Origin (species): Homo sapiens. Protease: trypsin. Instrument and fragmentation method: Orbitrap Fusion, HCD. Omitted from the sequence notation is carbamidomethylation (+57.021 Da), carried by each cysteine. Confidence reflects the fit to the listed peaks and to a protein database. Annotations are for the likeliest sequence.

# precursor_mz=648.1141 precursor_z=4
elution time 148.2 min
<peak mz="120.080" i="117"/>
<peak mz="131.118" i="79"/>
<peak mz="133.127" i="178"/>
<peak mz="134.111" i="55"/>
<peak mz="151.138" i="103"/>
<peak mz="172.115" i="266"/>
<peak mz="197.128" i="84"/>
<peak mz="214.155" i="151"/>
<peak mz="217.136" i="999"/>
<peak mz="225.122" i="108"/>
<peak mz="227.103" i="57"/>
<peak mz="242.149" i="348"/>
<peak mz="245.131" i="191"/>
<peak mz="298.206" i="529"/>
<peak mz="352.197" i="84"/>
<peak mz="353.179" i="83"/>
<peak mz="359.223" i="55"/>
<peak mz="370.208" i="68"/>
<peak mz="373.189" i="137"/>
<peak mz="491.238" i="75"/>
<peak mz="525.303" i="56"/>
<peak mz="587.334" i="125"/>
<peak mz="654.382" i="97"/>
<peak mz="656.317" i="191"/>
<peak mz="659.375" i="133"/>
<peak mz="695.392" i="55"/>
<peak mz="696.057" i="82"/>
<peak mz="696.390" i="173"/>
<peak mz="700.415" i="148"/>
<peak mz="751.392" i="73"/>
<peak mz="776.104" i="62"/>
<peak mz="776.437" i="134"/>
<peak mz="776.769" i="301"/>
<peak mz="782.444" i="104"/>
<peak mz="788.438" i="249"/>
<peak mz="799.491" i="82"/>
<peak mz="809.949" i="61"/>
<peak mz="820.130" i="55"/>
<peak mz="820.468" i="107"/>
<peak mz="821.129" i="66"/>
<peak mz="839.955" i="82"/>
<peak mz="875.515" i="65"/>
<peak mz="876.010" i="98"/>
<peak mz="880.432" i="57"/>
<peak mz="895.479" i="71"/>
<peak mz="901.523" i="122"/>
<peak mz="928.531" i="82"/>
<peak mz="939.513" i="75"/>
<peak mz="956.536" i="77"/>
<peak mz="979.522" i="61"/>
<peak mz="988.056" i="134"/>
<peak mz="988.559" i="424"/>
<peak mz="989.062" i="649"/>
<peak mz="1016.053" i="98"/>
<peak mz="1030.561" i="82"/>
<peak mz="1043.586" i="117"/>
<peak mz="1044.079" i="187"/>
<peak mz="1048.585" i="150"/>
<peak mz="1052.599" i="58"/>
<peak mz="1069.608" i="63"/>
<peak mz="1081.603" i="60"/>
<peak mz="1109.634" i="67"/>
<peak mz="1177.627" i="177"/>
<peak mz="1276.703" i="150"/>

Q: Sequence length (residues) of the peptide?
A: Number of residues: 21.

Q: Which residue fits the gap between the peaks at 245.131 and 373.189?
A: The two peaks differ by 128.058; this matches glutamine (Q), residue mass 128.059.

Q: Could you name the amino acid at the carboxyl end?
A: Lysine, written K.

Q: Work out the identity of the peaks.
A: y1 +K[Label:2H(4)] 151.14, y2 +F 298.21, y5 +NED 656.32, y6 +K[Label:2H(4)] 788.44, y7 +I 901.52, y8 +F 1048.59, y9 +E 1177.63, y10 +V 1276.70, y11++ +I 695.39, y14++ +K[Label:2H(4)]DI 875.52, y16++ +PE 988.56, y16+++ 659.38, y17++ +Q 1052.60, y19+++ +QI 782.44, y20+++ +L 820.13, b2 +ML 245.13, b3 +Q 373.19, y1-H2O 133.13, y1-NH3 134.11, y17-H2O++ 1043.59, y17-NH3++ 1044.08, a2 217.14, int. LQ-CO 214.16, int. PE 227.10, int. LQ 242.15, int. PEK[Label:2H(4)] 359.22, int. QIQ 370.21, int. K[Label:2H(4)]NED 491.24, int. PEK[Label:2H(4)]DI 587.33, int. PEK[Label:2H(4)]DII 700.42, immonium F 120.08, y20+++ isotope 820.47, y14++ isotope 876.01, y16++ isotope 989.06

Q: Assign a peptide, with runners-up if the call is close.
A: MLQIQPEK[Label:2H(4)]DIIVEFIK[Label:2H(4)]NEDFK[Label:2H(4)]
Chance of being right: 99%
Competing matches: none

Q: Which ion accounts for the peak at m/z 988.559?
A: mz=988.559; ion=y16++; description=the last 16 residues (PEKDIIVEFIKNEDFK), charge 2+

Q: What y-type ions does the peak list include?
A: y1, y2, y5, y6, y7, y8, y9, y10, y11, y14, y16, y17, y19 and y20.

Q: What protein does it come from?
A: Pre-mRNA-splicing factor 38A (PRPF38A, Q8NAV1), residues 77 to 97.